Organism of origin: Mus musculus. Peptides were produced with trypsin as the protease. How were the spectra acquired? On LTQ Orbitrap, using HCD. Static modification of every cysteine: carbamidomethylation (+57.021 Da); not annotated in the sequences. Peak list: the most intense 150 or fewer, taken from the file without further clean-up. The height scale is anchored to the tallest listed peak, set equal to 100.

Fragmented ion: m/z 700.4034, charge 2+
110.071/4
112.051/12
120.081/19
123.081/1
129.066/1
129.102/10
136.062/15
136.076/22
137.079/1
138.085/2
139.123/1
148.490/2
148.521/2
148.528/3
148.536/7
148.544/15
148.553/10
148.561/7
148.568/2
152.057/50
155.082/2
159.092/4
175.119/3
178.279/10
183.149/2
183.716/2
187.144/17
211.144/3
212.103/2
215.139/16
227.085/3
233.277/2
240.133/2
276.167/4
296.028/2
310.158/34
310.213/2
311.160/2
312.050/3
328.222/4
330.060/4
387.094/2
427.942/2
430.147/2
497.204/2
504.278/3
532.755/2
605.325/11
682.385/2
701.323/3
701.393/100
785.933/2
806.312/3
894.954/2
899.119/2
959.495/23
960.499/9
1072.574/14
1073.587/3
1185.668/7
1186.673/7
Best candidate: TLLIK[+226.0776]TVETR [highly likely]
Mods: biotinylation on K5 | Formula: C62H110N16O18S | Theoretical neutral mass: 1398.7905 Da | Precursor error: +1.3 ppm | Bonds covered: 7 of 9 | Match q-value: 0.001 | Species: Mus musculus | Precursor neutral mass: 1398.792 Da
Identified fragments: 175.119 [y1]; 187.144 [a2]; 215.139 [b2]; 276.167 [y2]; 310.213 [b3-H2O]; 328.222 [b3]; 504.278 [y4]; 605.325 [y5]; 959.495 [y6]; 960.499 [y6 isotope]; 1072.574 [y7]; 1185.668 [y8]; 1186.673 [y8 isotope]